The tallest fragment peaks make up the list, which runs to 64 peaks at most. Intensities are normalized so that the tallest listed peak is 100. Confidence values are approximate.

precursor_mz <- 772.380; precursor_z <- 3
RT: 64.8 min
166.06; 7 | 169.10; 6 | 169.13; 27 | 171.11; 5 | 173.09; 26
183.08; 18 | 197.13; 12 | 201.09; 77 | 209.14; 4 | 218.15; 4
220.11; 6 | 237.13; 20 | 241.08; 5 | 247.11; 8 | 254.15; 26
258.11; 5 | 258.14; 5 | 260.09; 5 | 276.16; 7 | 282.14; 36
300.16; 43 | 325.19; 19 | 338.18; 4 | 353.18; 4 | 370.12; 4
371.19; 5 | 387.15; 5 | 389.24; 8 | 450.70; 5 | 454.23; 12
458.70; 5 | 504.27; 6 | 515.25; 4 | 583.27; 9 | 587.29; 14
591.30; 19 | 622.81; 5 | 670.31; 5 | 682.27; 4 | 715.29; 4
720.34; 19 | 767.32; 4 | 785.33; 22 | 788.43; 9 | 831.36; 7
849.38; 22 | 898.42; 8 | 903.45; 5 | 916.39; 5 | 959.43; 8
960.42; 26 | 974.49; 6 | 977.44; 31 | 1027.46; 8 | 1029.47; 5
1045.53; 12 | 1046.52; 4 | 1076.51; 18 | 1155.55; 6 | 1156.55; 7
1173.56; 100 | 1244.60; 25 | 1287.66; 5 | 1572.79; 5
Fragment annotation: 258.14 is y2-H2O | 276.16 is y2 | 282.14 is EAV-H2O internal | 300.16 is EAV internal | 325.19 is PVQ internal | 370.12 is b3-H2O | 371.19 is EAVA internal | 387.15 is QEE internal | 389.24 is y3 | 454.23 is PVQE internal | 504.27 is y4 | 583.27 is PVQEE internal | 587.29 is y10^2+ | 591.30 is y5 | 622.81 is y11^2+ | 670.31 is PVQEES internal | 720.34 is y6 | 849.38 is y7 | 959.43 is y8-H2O | 960.42 is y8-NH3 | 977.44 is y8 | 1076.51 is y9 | 1155.55 is y10-H2O | 1156.55 is y10-H2O 13C | 1173.56 is y10 | 1244.60 is y11
Rank 1: [+42.0106]-ETDQKKEAVAPVQEESDLEK
How sure: very high, 99%
PTMs: acetylation on the N-terminus | Calculated monoisotopic mass: 2314.1176 Da | Protein: Cytoplasmic dynein 1 intermediate chain 2 (DYNC1I2, Q13409) | Protein's organism: Homo sapiens | Precursor neutral mass: 2314.118 Da | Order not fixed by the main ion series: E1-V9, E19-K20

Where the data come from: The specimen is from Homo sapiens. The sample: material: colon mucosa biopsy (sigmoid); clinical group: ulcerative colitis (non-inflamed tissue); method: nanoLC C18, Q Exactive Plus, positive DDA, label-free. Cleaved with trypsin. Dissociation method: HCD.